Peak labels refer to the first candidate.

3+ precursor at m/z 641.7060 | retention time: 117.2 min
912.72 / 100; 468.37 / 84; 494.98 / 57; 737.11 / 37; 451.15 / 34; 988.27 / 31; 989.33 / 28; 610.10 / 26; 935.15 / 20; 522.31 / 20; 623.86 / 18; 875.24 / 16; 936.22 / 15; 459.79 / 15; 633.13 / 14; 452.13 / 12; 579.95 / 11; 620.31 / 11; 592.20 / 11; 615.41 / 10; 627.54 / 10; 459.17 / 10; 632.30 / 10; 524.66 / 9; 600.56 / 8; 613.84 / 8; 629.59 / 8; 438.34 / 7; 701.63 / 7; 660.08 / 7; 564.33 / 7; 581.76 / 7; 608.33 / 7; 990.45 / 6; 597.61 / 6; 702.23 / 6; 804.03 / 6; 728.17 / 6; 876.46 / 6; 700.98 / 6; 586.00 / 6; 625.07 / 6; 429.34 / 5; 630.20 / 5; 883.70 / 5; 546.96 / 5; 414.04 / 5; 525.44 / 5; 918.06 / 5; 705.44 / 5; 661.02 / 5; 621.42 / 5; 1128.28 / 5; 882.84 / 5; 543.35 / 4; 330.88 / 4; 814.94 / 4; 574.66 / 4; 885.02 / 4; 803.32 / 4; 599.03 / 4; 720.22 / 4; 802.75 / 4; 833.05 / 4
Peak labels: 451.15 is y1 | 522.31 is y2 | 935.15 is y6 | 468.37 is y6^2+ | 524.66 is y7^2+ | 546.96 is b2 | 660.08 is b3 | 875.24 is b5 | 988.27 is b6 | 494.98 is b6^2+ | 543.35 is b7^2+ | 600.56 is b8^2+ | 737.11 is b11^2+ | 459.17 is y6-18^2+ | 632.30 is y9^2+ or a3 | 452.13 is y1 13C
Match: [TMTpro]-ELISQLPNSDAK[TMTpro] - very strong
Theoretical neutral mass: 1922.0970 Da | Precursor mass error: -0.4 ppm | Bond coverage: 8 of 11 | Observed mass: 1922.096 Da

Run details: The sample is from Bacillus phage SPO1. Sample conditions: material: phage-infected cell lysate; extract: soluble protein after heat treatment (PISA); multiplexed conditions: buffer control, 3′3′-cGAMP 200 µM, 3′3′-cGG 200 µM; heat gradient 48–58 °C. Proteins were digested with trypsin. Mass spectrometer: Orbitrap Eclipse. Fragmentation method: CID. MS2 resolution: low (0.5 m/z tolerance).